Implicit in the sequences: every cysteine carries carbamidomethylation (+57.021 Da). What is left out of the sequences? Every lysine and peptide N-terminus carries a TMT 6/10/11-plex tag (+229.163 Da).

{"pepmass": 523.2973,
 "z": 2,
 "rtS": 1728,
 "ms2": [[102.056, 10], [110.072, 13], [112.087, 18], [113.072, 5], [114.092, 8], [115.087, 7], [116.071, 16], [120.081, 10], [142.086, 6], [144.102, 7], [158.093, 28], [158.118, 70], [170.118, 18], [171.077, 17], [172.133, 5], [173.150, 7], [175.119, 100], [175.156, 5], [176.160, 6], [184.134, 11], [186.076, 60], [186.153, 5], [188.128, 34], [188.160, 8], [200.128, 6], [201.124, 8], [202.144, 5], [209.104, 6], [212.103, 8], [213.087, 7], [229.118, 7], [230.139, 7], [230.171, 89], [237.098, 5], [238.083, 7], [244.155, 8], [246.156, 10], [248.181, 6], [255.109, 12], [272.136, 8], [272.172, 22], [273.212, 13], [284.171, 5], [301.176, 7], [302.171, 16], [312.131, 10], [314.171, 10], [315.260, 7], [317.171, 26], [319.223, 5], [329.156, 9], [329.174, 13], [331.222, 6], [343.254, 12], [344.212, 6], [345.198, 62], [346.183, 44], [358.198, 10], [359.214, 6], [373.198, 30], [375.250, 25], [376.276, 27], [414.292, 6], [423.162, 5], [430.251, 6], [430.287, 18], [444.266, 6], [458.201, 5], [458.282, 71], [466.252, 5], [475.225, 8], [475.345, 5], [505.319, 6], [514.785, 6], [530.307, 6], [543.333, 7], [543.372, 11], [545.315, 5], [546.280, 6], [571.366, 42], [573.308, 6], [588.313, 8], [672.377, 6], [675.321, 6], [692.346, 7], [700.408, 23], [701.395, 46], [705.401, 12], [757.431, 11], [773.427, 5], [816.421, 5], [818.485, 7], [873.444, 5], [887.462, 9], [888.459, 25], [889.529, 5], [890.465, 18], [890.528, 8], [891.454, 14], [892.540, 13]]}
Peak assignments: [(175.119, "y1 +R"), (346.183, "y3 +GN"), (475.225, "y4 +E"), (588.313, "y5 +I"), (701.395, "y6 +L"), (345.198, "b1 +D"), (458.282, "b2 +L"), (571.366, "b3 +I"), (700.408, "b4 +E"), (757.431, "b5 +G"), (158.093, "y1-NH3"), (272.136, "y2-NH3"), (329.156, "y3-NH3"), (458.201, "y4-NH3"), (430.287, "a2"), (543.372, "a3"), (514.785, "precursor-NH3²⁺"), (102.056, "imm E"), (112.087, "imm R-NH3"), (230.171, "cleaved tag")]
Putative peptide: DLIEGNR (98%)
Elemental formula: C41[13C]4H77N12[15N]O15
Calculated mass: 1044.5767 Da
Share of listed intensity explained: 41%
Cleavages seen: 6 of 6
Source protein: Thioredoxin reductase 3 (Txnrd3, Q99MD6)

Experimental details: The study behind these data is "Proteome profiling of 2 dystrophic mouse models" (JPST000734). The sample was taken from Mus musculus. Sample conditions: strain: C57BL/6 background; material: tibialis anterior muscle; health: mixed: healthy and Duchenne muscular dystrophy models; time: 16 weeks of age; multiplexed genotypes: wild type, mdx, mdx52 (3 mice each); fraction: IEF fraction 33. Digestion enzyme: trypsin. Instrument used: Q Exactive. Fragmentation used: HCD.